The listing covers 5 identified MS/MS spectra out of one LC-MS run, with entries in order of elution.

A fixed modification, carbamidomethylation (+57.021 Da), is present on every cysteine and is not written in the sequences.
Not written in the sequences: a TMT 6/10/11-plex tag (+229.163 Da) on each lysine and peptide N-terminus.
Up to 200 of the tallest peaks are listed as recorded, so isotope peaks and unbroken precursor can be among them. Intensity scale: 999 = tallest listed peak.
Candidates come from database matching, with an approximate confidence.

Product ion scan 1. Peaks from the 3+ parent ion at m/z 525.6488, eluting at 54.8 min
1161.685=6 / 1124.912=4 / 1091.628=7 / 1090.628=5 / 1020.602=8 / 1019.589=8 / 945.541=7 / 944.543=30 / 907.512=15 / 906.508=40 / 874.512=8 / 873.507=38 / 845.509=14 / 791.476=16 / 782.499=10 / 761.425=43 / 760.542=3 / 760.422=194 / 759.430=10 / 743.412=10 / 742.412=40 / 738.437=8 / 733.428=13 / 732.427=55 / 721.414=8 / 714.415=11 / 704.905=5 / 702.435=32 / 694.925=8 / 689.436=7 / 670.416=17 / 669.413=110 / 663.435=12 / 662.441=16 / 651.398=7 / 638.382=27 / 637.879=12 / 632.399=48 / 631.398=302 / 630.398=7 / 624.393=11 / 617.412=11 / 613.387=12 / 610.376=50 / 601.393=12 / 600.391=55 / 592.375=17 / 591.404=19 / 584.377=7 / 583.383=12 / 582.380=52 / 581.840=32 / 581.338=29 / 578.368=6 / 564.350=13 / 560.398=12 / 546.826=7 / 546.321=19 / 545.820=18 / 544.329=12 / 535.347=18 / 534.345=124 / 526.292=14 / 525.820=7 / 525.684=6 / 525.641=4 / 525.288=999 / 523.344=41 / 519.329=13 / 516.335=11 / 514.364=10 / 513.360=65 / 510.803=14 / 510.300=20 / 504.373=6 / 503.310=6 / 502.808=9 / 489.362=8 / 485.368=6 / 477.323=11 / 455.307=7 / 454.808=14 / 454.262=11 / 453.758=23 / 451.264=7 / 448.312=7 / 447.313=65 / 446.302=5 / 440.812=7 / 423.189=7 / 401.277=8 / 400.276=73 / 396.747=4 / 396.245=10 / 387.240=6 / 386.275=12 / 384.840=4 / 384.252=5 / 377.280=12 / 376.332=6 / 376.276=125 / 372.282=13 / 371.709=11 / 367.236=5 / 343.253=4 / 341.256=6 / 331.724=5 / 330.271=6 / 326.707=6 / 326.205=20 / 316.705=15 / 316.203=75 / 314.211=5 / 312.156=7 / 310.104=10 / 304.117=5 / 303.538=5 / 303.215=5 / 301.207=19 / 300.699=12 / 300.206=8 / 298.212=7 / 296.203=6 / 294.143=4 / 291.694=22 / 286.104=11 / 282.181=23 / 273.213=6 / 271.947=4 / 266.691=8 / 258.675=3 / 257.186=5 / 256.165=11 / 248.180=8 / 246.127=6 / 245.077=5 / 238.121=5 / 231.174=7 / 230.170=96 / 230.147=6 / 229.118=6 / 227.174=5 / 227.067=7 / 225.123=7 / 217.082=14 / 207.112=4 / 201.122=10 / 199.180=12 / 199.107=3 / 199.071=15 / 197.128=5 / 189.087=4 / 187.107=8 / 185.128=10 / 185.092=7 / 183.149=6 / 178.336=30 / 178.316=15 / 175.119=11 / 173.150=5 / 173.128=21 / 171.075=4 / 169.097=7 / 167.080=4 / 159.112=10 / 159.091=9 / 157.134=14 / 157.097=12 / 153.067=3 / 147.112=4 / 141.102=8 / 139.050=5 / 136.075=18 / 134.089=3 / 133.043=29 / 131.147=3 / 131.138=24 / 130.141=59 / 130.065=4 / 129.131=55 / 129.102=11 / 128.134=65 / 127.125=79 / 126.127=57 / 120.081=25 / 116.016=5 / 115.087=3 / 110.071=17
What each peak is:
ion	m/z
y1	376.28
y2	447.31
y3	534.35
y4	631.40
y4(2+)	316.20
y5	702.44
b1	301.21
b2	400.28
b3	513.36
b4	600.39
b5	760.42
b6	873.51
b7	944.54
y3-H2O	516.34
y4-H2O	613.39
b4-H2O	582.38
b5-H2O	742.41
a1	273.21
a2	372.28
a3	485.37
a5	732.43
a6	845.51
internal-AP-CO	141.10
internal-PS-CO	157.10
internal-IA-CO	157.13
internal-PS-H2O	167.08
internal-AP	169.10
internal-LS-CO	173.13
internal-PS	185.09
internal-IA	185.13
internal-LS	201.12
internal-IAP	282.18
Imm-C(cam)	133.04
whole tag	230.17
reporter	126.13
reporter	127.13
reporter	128.13
reporter	129.13
reporter	130.14
reporter	131.14
reporter	131.15
whole tag isotope	231.17
y4(2+) isotope	316.71
y1 isotope	377.28
b2 isotope	401.28
b3 isotope	514.36
y3 isotope	535.35
b4-H2O isotope	583.38
b4 isotope	601.39
y4 isotope	632.40
a5 isotope	733.43
b5-H2O isotope	743.41
b5 isotope	761.43
b6 isotope	874.51
b7 isotope	945.54
Sequence: AVLSCIAPSAK - 0.99

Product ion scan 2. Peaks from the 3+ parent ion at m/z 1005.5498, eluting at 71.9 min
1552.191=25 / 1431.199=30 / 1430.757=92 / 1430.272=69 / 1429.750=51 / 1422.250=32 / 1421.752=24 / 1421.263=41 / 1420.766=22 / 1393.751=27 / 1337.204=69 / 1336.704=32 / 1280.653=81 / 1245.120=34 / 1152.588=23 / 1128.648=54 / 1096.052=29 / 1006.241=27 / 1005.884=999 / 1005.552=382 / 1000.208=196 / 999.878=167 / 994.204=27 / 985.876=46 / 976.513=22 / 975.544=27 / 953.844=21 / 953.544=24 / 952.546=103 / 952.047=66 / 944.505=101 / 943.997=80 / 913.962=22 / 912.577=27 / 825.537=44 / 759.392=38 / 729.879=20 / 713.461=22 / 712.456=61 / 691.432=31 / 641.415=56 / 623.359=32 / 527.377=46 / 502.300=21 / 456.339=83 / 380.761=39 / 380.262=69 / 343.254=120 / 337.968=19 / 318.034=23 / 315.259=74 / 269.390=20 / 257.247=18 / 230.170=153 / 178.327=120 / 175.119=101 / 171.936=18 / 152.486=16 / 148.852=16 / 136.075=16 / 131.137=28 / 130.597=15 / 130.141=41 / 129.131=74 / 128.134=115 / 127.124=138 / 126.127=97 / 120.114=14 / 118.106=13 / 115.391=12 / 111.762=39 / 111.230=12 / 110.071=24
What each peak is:
ion	m/z
y1	175.12
y4(2+)	380.26
y6(2+)	502.30
y8(2+)	623.36
y14(2+)	944.00
y22(2+)	1336.70
b1	343.25
b2	456.34
b3	527.38
b4	641.42
b5	712.46
b6	825.54
b7	912.58
b9	1128.65
b22(2+)	1420.77
a1	315.26
parent-NH3(3+)	999.88
parent(3+)	1005.55
whole tag	230.17
reporter	126.13
reporter	127.12
reporter	128.13
reporter	129.13
reporter	130.14
reporter	131.14
y4(2+) isotope	380.76
b5 isotope	713.46
y14(2+) isotope	944.51
parent-NH3(3+) isotope	1000.21
parent(3+) isotope	1005.88
y22(2+) isotope	1337.20
b22(2+) isotope	1421.26
Sequence: IIANALSSEPACLAEIEEDKARR - 0.99

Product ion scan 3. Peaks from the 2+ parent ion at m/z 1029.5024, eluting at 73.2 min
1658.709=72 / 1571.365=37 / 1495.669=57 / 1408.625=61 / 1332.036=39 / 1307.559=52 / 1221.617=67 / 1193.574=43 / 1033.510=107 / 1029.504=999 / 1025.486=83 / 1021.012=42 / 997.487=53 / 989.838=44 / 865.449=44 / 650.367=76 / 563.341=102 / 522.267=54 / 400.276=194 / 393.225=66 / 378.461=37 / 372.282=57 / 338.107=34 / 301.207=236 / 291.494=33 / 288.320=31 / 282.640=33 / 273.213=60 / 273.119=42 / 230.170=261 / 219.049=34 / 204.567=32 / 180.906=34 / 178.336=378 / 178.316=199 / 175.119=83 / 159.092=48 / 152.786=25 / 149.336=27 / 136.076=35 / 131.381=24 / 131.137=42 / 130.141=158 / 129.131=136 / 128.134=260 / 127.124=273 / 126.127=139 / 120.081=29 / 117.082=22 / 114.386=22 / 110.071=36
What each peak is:
ion	m/z
y1	175.12
y3	393.23
y4	522.27
y8	1033.51
y10	1307.56
y11	1408.63
y12	1495.67
y13	1658.71
b1	301.21
b2	400.28
b3	563.34
b4	650.37
b6	865.45
b7	1025.49
b9	1221.62
a1	273.21
a2	372.28
parent(2+)	1029.50
Imm-F	120.08
Imm-Y	136.08
Imm-W	159.09
whole tag	230.17
reporter	126.13
reporter	127.12
reporter	128.13
reporter	129.13
reporter	130.14
reporter	131.14
Sequence: AVYSTNCPVWEEAFR - 0.99

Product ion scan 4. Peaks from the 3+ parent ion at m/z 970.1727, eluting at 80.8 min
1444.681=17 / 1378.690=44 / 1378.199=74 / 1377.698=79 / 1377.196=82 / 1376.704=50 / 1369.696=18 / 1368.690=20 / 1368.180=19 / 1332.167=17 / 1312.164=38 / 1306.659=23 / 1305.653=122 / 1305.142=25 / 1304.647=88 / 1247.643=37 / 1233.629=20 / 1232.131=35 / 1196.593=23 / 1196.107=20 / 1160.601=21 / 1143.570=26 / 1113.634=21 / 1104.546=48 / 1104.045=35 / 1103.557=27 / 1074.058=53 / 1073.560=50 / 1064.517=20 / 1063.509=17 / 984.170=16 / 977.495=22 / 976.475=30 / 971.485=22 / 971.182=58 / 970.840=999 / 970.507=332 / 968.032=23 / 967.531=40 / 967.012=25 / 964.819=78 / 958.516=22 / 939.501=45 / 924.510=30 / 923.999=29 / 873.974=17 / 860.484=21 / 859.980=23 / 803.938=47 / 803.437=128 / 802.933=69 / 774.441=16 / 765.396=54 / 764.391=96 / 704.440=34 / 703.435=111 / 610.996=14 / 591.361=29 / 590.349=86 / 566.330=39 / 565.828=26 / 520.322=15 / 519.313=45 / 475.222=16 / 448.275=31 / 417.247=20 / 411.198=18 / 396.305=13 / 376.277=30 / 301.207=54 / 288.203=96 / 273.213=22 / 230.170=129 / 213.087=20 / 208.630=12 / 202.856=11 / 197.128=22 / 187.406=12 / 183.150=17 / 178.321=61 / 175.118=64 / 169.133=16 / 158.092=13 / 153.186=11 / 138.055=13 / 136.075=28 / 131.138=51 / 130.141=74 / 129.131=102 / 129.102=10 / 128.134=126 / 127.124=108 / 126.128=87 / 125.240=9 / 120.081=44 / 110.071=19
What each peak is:
ion	m/z
y1	175.12
y2	288.20
y3	417.25
y6	764.39
y8	976.48
y9	1063.51
y11	1304.65
y19(2+)	1103.56
b1	301.21
b2	448.28
b3	519.31
b4	590.35
b5	703.44
b9(2+)	565.83
b13(2+)	802.93
b16(2+)	967.01
y1-NH3	158.09
b9-NH3	1113.63
b16-NH3(2+)	958.52
a1	273.21
internal-PV-CO	169.13
internal-PV	197.13
internal-PD	213.09
internal-PVYD	475.22
Imm-F	120.08
Imm-Y	136.08
whole tag	230.17
reporter	126.13
reporter	127.12
reporter	128.13
reporter	129.13
reporter	130.14
reporter	131.14
b5 isotope	704.44
y6 isotope	765.40
b13(2+) isotope	803.44
b13(2+) 2nd isotope	803.94
y9 isotope	1064.52
y11 isotope	1305.65
y11 2nd isotope	1306.66
Sequence: AFAALPSSRPVYDIQSPDFAEELR - 0.99

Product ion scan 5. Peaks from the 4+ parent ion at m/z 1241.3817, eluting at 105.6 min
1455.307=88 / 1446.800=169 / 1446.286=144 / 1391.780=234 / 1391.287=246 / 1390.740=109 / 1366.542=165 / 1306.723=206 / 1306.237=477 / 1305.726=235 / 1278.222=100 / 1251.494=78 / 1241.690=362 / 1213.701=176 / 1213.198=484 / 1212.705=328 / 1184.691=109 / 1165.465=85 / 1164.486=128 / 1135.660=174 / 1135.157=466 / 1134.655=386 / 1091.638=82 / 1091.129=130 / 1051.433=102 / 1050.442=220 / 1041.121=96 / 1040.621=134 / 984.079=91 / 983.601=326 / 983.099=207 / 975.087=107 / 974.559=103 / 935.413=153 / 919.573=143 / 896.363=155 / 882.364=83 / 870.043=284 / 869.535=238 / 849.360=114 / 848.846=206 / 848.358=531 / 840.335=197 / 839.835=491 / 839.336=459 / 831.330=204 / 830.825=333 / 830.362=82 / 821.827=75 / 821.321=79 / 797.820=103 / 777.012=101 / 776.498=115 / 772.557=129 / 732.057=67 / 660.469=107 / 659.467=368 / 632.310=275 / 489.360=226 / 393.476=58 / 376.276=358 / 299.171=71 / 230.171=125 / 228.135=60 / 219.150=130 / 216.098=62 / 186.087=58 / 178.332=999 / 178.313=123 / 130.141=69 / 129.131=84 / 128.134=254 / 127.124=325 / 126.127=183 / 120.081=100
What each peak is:
ion	m/z
y1	376.28
y2	489.36
y4	659.47
y5	772.56
y9(2+)	776.50
y11(2+)	869.54
y13(2+)	983.10
y14(2+)	1040.62
y15(2+)	1091.13
y16(2+)	1134.66
y18(2+)	1212.71
y20(2+)	1305.73
b4	632.31
b7	935.41
b8	1050.44
b9	1164.49
b11	1366.54
y23-NH3(2+)	1446.29
b6-H2O	830.36
internal-QG	186.09
internal-NT	216.10
internal-VQ	228.14
internal-QGL	299.17
Imm-F	120.08
whole tag	230.17
reporter	126.13
reporter	127.12
reporter	128.13
reporter	129.13
reporter	130.14
y4 isotope	660.47
y11(2+) isotope	870.04
y13(2+) isotope	983.60
y14(2+) isotope	1041.12
y15(2+) isotope	1091.64
y16(2+) isotope	1135.16
y16(2+) 2nd isotope	1135.66
y18(2+) isotope	1213.20
y18(2+) 2nd isotope	1213.70
y20(2+) isotope	1306.24
y23-NH3(2+) isotope	1446.80
Sequence: TDADSESDNSDNNTIFVQGLGEGVSTDQVGEFFKQIGIIK - 0.90

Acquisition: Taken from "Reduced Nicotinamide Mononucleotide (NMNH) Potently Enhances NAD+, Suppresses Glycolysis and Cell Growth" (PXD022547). Taxonomy: Homo sapiens. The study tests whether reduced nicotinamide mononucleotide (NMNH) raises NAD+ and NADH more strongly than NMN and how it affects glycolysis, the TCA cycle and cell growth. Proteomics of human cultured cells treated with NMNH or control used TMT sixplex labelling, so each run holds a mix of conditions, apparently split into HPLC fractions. Sample conditions: material: cultured cells. Digested with trypsin. Tandem mass spectra were obtained on Orbitrap Fusion Lumos by means of HCD fragmentation.